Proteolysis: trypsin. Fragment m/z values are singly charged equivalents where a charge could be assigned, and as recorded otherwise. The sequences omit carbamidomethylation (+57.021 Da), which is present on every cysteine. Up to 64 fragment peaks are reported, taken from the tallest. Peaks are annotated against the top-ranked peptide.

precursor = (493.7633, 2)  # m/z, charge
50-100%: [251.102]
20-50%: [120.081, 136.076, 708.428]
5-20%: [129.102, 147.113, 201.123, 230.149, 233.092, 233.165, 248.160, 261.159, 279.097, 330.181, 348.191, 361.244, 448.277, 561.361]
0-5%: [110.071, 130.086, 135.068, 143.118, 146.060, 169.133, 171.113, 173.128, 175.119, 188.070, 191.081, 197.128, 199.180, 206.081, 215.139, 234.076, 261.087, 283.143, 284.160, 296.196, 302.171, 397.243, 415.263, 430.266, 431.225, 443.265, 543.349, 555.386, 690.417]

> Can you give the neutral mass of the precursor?
985.512 Da, where the mass equals 2 times (m/z − 1.00728).

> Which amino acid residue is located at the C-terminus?
K, lysine.

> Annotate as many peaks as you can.
147.11 [y(1) +K], 248.16 [y(2) +T], 361.24 [y(3) +L], 448.28 [y(4) +S], 561.36 [y(5) +L], 708.43 [y(6) +F], 279.10 [b(2) +DY], 129.10 [y(1)-H2O], 130.09 [y(1)-NH3], 230.15 [y(2)-H2O], 430.27 [y(4)-H2O], 543.35 [y(5)-H2O], 690.42 [y(6)-H2O], 261.09 [b(2)-H2O], 251.10 [a(2)], 173.13 [internal LS-CO], 197.13 [internal LT-H2O], 201.12 [internal LS], 215.14 [internal LT], 233.17 [internal FL-CO], 261.16 [internal FL], 284.16 [internal SLT-H2O], 302.17 [internal SLT], 330.18 [internal FLS-H2O], 348.19 [internal FLS], 120.08 [imm(F)], 136.08 [imm(Y)]

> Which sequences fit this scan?
* DYFLSLTK	99%

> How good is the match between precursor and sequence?
The m/z should be 493.7633 in theory, so the error is 0.0 ppm.